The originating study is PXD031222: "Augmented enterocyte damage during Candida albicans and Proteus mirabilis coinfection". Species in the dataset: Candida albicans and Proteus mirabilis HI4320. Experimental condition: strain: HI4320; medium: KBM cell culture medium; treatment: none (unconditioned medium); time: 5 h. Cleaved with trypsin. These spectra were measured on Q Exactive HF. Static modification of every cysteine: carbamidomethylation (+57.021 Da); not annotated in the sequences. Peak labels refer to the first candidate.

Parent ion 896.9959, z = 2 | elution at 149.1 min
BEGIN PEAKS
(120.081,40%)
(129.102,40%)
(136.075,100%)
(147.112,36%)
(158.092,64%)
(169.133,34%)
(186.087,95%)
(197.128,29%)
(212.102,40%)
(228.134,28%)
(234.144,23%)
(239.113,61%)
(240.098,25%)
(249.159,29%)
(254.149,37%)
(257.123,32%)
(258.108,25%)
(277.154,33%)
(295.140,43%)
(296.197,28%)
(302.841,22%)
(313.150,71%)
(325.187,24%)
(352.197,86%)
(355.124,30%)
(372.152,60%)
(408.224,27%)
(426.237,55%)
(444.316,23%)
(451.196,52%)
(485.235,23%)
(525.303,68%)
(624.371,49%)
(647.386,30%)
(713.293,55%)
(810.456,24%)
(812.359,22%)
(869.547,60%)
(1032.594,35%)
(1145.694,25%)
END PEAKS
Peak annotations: imm Y (136.075); b2 (186.087); int. PNT (313.150); int. PNTLV (525.303); a2 (158.092); b3-H2O (239.113); b4 (372.152); y8 (869.547); int. PNTL (426.237); int. PNTLVV (624.371); int. PNT-H2O (295.140); y1-H2O (129.102); y1 (147.112); y9 (1032.594); b3 (257.123); b4-NH3 (355.124); b3-NH3 (240.098); int. AAD (258.108); y10 (1145.694); y4 (444.316); b5 (485.235)
Peptide call: NAADLYLYPNTLVVVK [confident, 99%]
Theoretical neutral mass: 1791.9771 Da
Precursor error: +0.1 ppm
Explained intensity: 61%
Bonds covered: 9 of 15
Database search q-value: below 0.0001
Protein: 2',3'-cyclic-nucleotide 2'-phosphodiesterase/3'-nucleotidase (cpdB, B4F2Y1)
Measured neutral mass: 1791.977 Da